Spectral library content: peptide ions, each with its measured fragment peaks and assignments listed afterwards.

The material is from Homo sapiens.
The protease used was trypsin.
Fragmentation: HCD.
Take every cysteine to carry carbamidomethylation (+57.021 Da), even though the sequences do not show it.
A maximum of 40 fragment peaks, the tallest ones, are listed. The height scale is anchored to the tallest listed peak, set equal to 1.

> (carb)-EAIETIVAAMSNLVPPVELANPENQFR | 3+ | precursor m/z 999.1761
173.055   0.04 b1;
175.118   0.02 y1;
244.092   0.11 b2;
294.180   0.03 VPP internal;
315.165   0.03 SNL internal;
322.187   0.01 y2;
326.170   0.02 PVE internal;
329.181   0.04 a3;
357.176   0.13 b3;
423.222   0.05 PPVE internal;
486.217   0.06 b4;
536.307   0.03 PPVEL internal;
564.287   0.02 y4;
569.255   0.15 b5-H2O;
587.265   0.08 b5;
607.344   0.04 PPVELA internal;
616.311   0.02;
670.321   0.02;
682.339   0.23 b6-H2O;
687.348   0.04;
700.349   0.09 b6;
707.354   0.02 y12++;
721.386   0.04;
747.372   0.02 y13-NH3++;
755.884   1.00 y13++;
769.390   0.01;
786.417   0.02;
790.381   0.13 y6;
799.417   0.13 b7;
805.418   0.02 y14++;
870.454   0.11 b8;
904.425   0.07 y7;
941.491   0.10 b9;
975.462   0.04 y8;
1072.530   0.03 b10;
1088.545   0.02 y9;
1217.585   0.03 y10;
1386.690   0.07 b13;
1413.710   0.03 y12;
1510.761   0.29 y13
Certainty: 0.99

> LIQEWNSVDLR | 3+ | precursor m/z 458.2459
101.071   0.07 immonium Q;
102.055   0.10 immonium E;
120.081   0.27;
129.102   0.13;
130.065   0.24;
130.086   0.06;
136.076   0.29;
147.113   0.12;
158.092   0.06 y1-NH3;
159.091   0.33 immonium W;
159.112   0.08;
170.060   0.08;
175.119   0.29 y1;
183.113   0.05;
187.086   0.06;
199.180   0.55 a2;
201.123   0.63 DL-CO internal;
227.175   0.17 b2;
229.118   0.20 DL internal;
230.115   0.06 QE-CO internal;
240.097   0.06 QE-H2O internal;
242.149   0.05 IQ internal;
258.108   0.14 QE internal;
270.167   0.05;
271.175   0.05 y2-NH3;
288.202   1.00 y2;
294.180   0.10;
355.234   0.07 b3;
403.230   0.53 y3;
442.277   0.16;
484.276   0.07 b4;
502.298   0.14 y4;
539.331   0.05;
556.269   0.05;
586.289   0.07;
587.285   0.06;
589.333   0.23 y5;
685.357   0.21 y6-H2O;
686.354   0.25;
703.375   0.08 y6
Certainty: 0.99

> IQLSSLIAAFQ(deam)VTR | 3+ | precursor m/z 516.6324
120.081   0.36 immonium F;
121.422   0.06;
123.151   0.05;
123.190   0.06;
127.074   0.05;
133.086   1.00;
134.540   0.06;
155.107   0.07;
155.190   0.06;
173.117   0.08;
175.118   0.10 y1;
177.112   0.44;
177.567   0.07;
196.910   0.08;
209.686   0.07;
235.154   0.12;
242.150   0.10 b2;
259.404   0.08;
269.191   0.09;
274.164   0.14;
276.169   0.10 y2;
329.241   0.13;
375.236   0.52 y3;
411.445   0.10;
499.336   0.40;
504.277   0.60 y4;
527.916   0.11;
547.321   0.33;
624.378   0.16 b6-H2O;
642.374   0.18 b6;
651.346   0.75 y5;
722.382   0.59 y6;
793.423   0.76 y7;
1115.697   0.11
Certainty: 0.99